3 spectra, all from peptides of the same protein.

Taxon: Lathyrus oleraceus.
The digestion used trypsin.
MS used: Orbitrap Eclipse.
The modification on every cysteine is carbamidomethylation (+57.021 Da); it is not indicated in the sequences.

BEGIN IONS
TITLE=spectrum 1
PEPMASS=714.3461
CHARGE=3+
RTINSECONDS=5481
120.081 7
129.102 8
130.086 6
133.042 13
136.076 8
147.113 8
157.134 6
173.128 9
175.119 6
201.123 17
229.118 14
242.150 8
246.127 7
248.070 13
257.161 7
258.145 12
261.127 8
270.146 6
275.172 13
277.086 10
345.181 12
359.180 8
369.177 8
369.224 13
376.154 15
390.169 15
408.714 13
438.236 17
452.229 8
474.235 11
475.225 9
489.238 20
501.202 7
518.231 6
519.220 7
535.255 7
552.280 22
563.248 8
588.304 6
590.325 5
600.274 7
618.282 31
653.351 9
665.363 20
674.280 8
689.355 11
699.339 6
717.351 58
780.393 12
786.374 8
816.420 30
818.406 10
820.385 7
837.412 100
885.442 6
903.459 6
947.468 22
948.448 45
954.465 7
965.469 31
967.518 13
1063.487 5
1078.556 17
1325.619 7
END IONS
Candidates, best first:
- VELM[+15.9949]EVVSCLQGDINYQK [almost certain]
Peak assignments: y1-H2O 129.102 | y1-NH3 130.086 | Imm-C(cam) 133.042 | Imm-Y 136.076 | y1 147.113 | a2 201.123 | b2 229.118 | internal-LQ 242.150 | internal-SC 248.070 | y2-H2O 257.161 | y2-NH3 258.145 | internal-LM[+15.9949] 261.127 | y2 275.172 | internal-M[+15.9949]E 277.086 | internal-M[+15.9949]EV 376.154 | internal-ELM[+15.9949] 390.169 | y3 438.236 | y8-H2O(2+) 474.235 | internal-M[+15.9949]EVV 475.225 | b4 489.238 | y4-NH3 535.255 | y4 552.280 | b5-H2O 600.274 | b5 618.282 | b6-CH4SO 653.351 | y5 665.363 | a6 689.355 | b6-H2O 699.339 | b6 717.351 | y6 780.393 | b7 816.420 | y7-NH3 820.385 | y7 837.412 | b8-H2O 885.442 | b8 903.459 | y8-H2O 947.468 | y8-NH3 948.448 | y8 965.469 | b9 1063.487 | y9 1078.556 | y11 1325.619

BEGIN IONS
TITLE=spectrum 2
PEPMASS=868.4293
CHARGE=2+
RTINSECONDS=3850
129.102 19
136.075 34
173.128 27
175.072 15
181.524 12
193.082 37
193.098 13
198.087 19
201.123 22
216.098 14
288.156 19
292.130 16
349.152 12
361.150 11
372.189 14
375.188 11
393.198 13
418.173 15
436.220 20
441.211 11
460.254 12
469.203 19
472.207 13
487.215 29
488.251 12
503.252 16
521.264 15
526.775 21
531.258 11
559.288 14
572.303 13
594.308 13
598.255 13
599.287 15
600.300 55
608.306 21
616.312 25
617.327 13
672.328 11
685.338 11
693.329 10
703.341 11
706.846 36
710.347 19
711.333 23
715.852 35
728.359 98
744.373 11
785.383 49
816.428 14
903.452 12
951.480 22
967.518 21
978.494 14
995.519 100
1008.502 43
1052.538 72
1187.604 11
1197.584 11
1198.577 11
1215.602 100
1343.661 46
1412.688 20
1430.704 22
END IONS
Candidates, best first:
- KQDDIQGPLGYQSLSS [almost certain]
Peak assignments: Imm-Y 136.075 | internal-SL-CO 173.128 | y2-H2O 175.072 | y2 193.082 | internal-QS-H2O 198.087 | internal-SL 201.123 | internal-QS 216.098 | y3-H2O 288.156 | internal-YQ 292.130 | internal-GYQ 349.152 | b3 372.189 | y4-H2O 375.188 | y4 393.198 | b4-H2O 469.203 | internal-QDDI 472.207 | b4 487.215 | y5-H2O 503.252 | b10(2+) 526.775 | internal-PLGYQ 559.288 | a5 572.303 | b5 600.300 | b11(2+) 608.306 | b12(2+) 672.328 | b13-H2O(2+) 706.846 | b6-H2O 710.347 | b6-NH3 711.333 | b13(2+) 715.852 | b6 728.359 | b7 785.383 | y9 951.480 | a9 967.518 | b9-NH3 978.494 | b9 995.519 | y10 1008.502 | b10 1052.538 | a11 1187.604 | b11-H2O 1197.584 | b11-NH3 1198.577 | b11 1215.602 | b12 1343.661 | b13-H2O 1412.688 | b13 1430.704

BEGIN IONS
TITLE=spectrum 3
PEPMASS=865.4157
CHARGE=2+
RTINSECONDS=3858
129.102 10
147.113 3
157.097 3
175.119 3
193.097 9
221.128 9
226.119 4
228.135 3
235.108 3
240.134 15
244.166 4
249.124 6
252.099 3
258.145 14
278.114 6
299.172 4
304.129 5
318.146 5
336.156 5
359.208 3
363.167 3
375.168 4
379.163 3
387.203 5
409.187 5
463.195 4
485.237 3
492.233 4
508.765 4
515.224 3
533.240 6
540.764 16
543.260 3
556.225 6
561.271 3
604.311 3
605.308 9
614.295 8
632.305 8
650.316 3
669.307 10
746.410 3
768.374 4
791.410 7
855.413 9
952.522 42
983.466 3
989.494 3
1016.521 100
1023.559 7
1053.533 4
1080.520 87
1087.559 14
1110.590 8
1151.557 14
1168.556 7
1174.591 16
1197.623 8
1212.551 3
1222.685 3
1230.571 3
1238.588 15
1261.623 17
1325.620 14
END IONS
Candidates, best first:
- GVTFSSAPQSVLM[+15.9949]SM[+15.9949]R [almost certain]
Peak assignments: a2 129.102 | b2 157.097 | y1 175.119 | internal-TF-CO 221.128 | internal-PQ 226.119 | internal-FS 235.108 | b3-H2O 240.134 | internal-TF 249.124 | b3 258.145 | internal-TFS-H2O 318.146 | internal-TFS 336.156 | b4-H2O 387.203 | y3 409.187 | y8(2+) 492.233 | y9-CH4SO(2+) 508.765 | y9(2+) 540.764 | y4 556.225 | b6-H2O 561.271 | y5-CH4SO 605.308 | b7-H2O 632.305 | b7 650.316 | y5 669.307 | y6 768.374 | y7-CH4SO 791.410 | y7 855.413 | y8 983.466 | y9-CH4SO 1016.521 | y9 1080.520 | y10-CH4SO 1087.559 | y10 1151.557 | y11-CH4SO 1174.591 | y11 1238.588 | y12-CH4SO 1261.623 | y12 1325.620

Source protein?
Inactive ATP-dependent zinc metalloprotease FTSHI 3 (KIW84_011624, A0A9D5BFE7, Pisum sativum).

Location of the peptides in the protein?
GVTFSSAPQSVLMSMR (295-310), VELMEVVSCLQGDINYQK (364-381), KQDDIQGPLGYQSLSS (628-643).

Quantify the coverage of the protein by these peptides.
50 out of 643 residues (8%).